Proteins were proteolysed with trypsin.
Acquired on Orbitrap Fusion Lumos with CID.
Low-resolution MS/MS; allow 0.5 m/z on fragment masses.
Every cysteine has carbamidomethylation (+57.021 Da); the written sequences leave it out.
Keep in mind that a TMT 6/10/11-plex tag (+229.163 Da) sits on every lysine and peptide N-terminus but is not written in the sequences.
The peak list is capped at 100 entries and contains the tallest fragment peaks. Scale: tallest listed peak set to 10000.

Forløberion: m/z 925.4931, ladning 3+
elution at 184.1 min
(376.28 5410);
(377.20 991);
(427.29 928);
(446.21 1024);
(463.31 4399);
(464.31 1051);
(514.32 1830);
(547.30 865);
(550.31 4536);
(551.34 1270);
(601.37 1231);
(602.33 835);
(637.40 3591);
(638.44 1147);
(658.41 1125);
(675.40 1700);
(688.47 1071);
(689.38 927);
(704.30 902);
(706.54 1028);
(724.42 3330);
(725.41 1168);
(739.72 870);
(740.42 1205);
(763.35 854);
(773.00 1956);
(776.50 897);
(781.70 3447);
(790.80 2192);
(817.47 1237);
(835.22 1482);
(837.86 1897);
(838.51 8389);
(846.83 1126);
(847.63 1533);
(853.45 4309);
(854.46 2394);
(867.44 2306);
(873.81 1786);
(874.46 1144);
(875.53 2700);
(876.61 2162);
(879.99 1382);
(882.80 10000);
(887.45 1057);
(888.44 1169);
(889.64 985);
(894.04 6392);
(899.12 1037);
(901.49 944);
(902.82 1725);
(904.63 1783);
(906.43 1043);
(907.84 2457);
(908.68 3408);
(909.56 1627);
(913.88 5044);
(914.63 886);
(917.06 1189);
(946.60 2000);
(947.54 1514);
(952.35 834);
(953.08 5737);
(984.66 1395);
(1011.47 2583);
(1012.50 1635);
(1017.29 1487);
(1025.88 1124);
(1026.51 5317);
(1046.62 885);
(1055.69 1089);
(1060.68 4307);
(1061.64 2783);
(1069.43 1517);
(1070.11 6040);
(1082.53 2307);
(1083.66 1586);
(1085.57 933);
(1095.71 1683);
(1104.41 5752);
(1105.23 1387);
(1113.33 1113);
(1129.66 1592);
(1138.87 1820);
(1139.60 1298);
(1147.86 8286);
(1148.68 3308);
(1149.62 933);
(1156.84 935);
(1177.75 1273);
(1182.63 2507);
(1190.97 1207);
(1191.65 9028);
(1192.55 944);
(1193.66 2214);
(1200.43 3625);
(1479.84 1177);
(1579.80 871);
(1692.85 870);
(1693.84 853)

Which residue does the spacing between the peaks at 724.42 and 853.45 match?
The residue matching the gap of 129.03 is glutamate (E), residue mass 129.04.

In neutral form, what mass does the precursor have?
2773.457 Da; that is (m/z − 1.00728) times 3.

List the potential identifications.
GFLGASLANSPYATLASAESSSSK
Probability correct: 99%

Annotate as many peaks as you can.
376.28 y1+; 377.20 y1+ 13C; 463.31 y2+; 464.31 y2+ 13C; 547.30 b3+; 550.31 y3+; 551.34 y3+ 13C; 637.40 y4+; 638.44 y4+ 13C; 675.40 b5+; 704.30 b12++; 724.42 y5+; 725.41 y5+ 13C; 781.70 b14-H2O++; 853.45 y6+; 854.46 y6+ 13C; 875.53 b7+; 882.80 b16++; 917.06 b17-H2O++; 946.60 b8+; 947.54 b8+ 13C; 1011.47 y8+; 1012.50 y8+ 13C; 1026.51 b19++; 1060.68 b9+ or b20-H2O++; 1082.53 y9+; 1083.66 y9+ 13C; 1113.33 b21++; 1129.66 b10-H2O+; 1156.84 b22++; 1200.43 b23++; 1579.80 b14+; 1692.85 b15+; 1693.84 b15+ 13C